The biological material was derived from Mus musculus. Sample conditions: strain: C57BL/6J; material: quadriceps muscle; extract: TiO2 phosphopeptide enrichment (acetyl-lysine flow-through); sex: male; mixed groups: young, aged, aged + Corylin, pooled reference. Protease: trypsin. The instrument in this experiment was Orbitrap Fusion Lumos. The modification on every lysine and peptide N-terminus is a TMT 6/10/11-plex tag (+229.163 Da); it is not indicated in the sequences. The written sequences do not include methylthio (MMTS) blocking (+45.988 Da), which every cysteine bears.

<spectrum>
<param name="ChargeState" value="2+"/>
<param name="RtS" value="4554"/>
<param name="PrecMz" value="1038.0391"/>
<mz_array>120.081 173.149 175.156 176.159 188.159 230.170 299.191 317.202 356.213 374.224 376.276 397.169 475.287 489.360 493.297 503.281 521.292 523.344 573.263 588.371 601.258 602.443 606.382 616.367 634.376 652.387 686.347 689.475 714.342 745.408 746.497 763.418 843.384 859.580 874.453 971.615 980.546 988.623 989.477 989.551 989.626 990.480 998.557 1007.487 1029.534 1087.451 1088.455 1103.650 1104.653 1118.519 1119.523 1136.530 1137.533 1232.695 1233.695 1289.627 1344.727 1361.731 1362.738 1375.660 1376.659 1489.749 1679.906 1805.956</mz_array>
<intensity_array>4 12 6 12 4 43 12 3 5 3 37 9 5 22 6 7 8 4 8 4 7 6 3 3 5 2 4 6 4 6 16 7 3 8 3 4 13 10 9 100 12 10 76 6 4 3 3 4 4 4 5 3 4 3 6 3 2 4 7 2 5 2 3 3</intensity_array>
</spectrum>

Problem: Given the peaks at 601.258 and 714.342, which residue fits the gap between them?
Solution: Subtraction gives 113.084, which matches the residue mass of leucine or isoleucine (L/I) (113.084).

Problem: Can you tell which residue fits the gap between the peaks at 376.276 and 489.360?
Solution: The separation is 113.084, consistent with leucine or isoleucine (L/I) at residue mass 113.084.

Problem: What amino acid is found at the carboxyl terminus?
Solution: It is lysine (K).

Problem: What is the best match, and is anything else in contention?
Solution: S(ph)GFIEEDELGSILK
ID confidence: confident
Lower-ranked matches: n/a

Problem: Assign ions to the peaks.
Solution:
ion	m/z
y1 +K	376.276
y2 +L	489.360
y3 +I	602.443
y4 +S	689.475
y5 +G	746.497
y6 +L	859.580
y7 +E	988.623
y8 +D	1103.650
y9 +E	1232.695
y10 +E	1361.731
b1 +S(ph)	397.169
b3 +GF	601.258
b4 +I	714.342
b5 +E	843.384
b7 +ED	1087.451
b2-H3PO4	356.213
b3-H3PO4	503.281
b4-H3PO4	616.367
b5-H3PO4	745.408
b6-H3PO4	874.453
b7-H3PO4	989.477
b8-H3PO4	1118.519
b11-H3PO4	1375.660
a3	573.263
a4	686.347
precursor-NH3^2	1029.534
F immonium	120.081
intact tag	230.170
y7+i	989.626
b7-H3PO4+i	990.480
b7+i	1088.455
y8+i	1104.653
b8-H3PO4+i	1119.523

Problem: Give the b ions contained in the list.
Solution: b1, b3, b4, b5 and b7.

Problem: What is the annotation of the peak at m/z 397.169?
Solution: The ion b1 accounts for m/z 397.169: the first residue (S), charge 1+.